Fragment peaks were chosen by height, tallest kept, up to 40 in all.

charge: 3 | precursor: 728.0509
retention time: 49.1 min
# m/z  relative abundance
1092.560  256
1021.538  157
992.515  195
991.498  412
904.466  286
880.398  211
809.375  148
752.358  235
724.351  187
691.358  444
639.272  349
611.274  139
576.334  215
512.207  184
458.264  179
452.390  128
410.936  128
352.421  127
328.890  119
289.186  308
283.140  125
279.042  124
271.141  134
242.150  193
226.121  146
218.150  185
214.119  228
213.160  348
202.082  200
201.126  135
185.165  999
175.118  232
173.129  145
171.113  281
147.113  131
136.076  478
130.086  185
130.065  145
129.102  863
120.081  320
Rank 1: LVGETDHVLGAVSGGVDSTVAAK
Assignment confidence: 99%
Formula: C93H156N26O34 | Precursor error: +1.4 ppm | Backbone bonds with an ion: 11 of 22 | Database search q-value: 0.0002 | Observed mass: 2181.131 Da | Residues whose order the peaks leave open: L1-V2, G3-H7, V8-G10, G14-V16, S18-V20
Interpreted peaks:
y1-H2O	129.10
y1-NH3	130.09
y1	147.11
LG internal	171.11
a2	185.17
y2-NH3	201.13
SGG internal	202.08
b2	213.16
GGV internal	214.12
y2	218.15
LGA internal	242.15
y3	289.19
y6	576.33
y7	691.36
b7	752.36
y10	904.47
y11	991.50
b10	1021.54
b11	1092.56

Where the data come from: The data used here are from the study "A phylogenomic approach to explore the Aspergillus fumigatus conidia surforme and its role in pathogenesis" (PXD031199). Experimental condition: material: conidial surface peptides (trypsin shaving); medium: potato dextrose agar. Digestion of the proteins employed trypsin. The instrument was Q Exactive HF.